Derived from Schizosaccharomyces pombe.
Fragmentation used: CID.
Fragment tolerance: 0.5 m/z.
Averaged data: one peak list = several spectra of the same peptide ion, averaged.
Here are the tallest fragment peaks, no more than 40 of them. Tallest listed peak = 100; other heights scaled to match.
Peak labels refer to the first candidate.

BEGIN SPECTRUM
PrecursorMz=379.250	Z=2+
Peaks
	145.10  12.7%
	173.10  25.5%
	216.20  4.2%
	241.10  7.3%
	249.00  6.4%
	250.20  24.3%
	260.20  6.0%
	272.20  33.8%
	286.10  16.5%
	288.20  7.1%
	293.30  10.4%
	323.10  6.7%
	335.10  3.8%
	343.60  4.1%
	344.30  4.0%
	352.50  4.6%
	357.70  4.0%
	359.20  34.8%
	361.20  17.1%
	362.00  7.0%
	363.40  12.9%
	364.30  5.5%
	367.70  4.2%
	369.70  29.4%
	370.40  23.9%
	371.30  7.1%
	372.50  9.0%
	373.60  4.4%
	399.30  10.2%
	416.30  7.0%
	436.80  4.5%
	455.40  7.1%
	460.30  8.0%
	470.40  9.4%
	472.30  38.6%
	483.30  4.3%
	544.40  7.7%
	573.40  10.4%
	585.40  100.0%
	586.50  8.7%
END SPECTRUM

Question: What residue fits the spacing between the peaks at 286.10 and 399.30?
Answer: The observed gap, 113.20, agrees with the residue mass of leucine or isoleucine (L/I), 113.08.

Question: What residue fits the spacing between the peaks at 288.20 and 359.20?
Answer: Subtraction gives 71.00, which matches the residue mass of alanine (A) (71.04).

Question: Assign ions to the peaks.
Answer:
a_2	145.10
b_2	173.10
b_3	286.10
y_2	288.20
y_5++	293.30
y_3	359.20
precursor-H2O++	370.40
b_4	399.30
b_5	470.40
y_4	472.30
y_5	585.40
y_5 M+1	586.50

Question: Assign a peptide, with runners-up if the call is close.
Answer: TALLALR [fairly high]

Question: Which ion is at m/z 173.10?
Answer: At m/z 173.10 the ion is b_2, which denotes the first 2 residues (TA), charge 1+.

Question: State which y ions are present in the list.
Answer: y2, y3, y4 and y5.